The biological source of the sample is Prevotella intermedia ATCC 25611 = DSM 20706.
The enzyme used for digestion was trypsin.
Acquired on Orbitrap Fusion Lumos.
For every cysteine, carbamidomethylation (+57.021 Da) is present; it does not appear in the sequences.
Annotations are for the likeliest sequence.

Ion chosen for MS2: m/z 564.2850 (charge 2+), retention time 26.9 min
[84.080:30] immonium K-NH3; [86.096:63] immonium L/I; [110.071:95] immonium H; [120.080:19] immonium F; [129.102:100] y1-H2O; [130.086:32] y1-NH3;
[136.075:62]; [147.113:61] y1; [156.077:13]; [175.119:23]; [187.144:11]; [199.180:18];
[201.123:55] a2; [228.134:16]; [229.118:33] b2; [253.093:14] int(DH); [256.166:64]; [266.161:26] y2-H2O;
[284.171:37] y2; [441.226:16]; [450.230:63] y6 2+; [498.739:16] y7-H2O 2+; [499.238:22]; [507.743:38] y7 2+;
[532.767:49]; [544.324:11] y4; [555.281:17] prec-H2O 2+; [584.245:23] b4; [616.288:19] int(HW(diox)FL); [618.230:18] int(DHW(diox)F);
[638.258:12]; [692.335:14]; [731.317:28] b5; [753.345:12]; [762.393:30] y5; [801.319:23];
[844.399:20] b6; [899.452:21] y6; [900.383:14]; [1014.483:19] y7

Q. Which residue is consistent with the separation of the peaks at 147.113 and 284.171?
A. The two peaks differ by 137.058; this matches histidine (H), residue mass 137.059.

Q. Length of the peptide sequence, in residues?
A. The peptide has 8 residues.

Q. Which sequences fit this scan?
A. IDHW(diox)FLHK
How sure: very likely, 90%

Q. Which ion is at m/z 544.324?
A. Assignment for m/z 544.324: y4, i.e. the last 4 residues (FLHK), charge 1+.

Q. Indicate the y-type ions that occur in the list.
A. y1, y2, y4, y5, y6 and y7.